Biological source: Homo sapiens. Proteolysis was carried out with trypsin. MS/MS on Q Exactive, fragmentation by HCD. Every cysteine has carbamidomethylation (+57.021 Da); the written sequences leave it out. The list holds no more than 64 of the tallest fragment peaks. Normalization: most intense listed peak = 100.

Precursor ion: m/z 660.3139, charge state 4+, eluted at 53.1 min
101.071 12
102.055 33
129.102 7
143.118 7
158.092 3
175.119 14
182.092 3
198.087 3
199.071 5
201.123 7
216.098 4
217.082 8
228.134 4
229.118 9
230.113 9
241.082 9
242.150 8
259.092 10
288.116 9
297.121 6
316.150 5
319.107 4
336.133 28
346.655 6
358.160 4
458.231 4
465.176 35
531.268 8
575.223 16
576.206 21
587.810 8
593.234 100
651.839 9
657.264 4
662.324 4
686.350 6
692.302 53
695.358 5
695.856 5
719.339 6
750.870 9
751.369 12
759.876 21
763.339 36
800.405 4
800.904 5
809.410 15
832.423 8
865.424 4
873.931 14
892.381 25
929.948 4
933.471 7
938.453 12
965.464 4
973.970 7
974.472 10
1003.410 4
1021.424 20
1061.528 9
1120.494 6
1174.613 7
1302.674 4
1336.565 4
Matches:
* KKMESDLTQLQSEVEEAVQ(deam)ECR (fair)
Precursor neutral mass: 2637.226 Da
Explained peaks:
175.119 y1
593.234 y4
297.121 y4 2+
692.302 y5
346.655 y5 2+
763.339 y6
892.381 y7
1021.424 y8
1120.494 y9
1336.565 y11
129.102 b2 2+
719.339 b6
832.423 b7
933.471 b8
1061.528 b9
531.268 b9 2+
1174.613 b10
587.810 b10 2+
1302.674 b11
651.839 b11 2+
695.358 b12 2+
759.876 b13 2+
809.410 b14 2+
873.931 b15 2+
938.453 b16 2+
973.970 b17 2+
158.092 y1-NH3
575.223 y4-H2O
576.206 y4-NH3
288.116 y4-H2O 2+
1003.410 y8-H2O
458.231 b8-H2O 2+
686.350 b12-H2O 2+
750.870 b13-H2O 2+
751.369 b13-NH3 2+
800.405 b14-H2O 2+
800.904 b14-NH3 2+
865.424 b15-NH3 2+
929.948 b16-NH3 2+
965.464 b17-NH3 2+
198.087 int. QS-H2O
199.071 int. ES-H2O
201.123 int. DL-CO
216.098 int. QS
217.082 int. ES
229.118 int. DL
230.113 int. TQ
241.082 int. EE-H2O
242.150 int. QL
259.092 int. EE
316.150 int. SDL
358.160 int. EVE
101.071 imm. Q
102.055 imm. E
695.856 b12 2+ iso1
974.472 b17 2+ iso1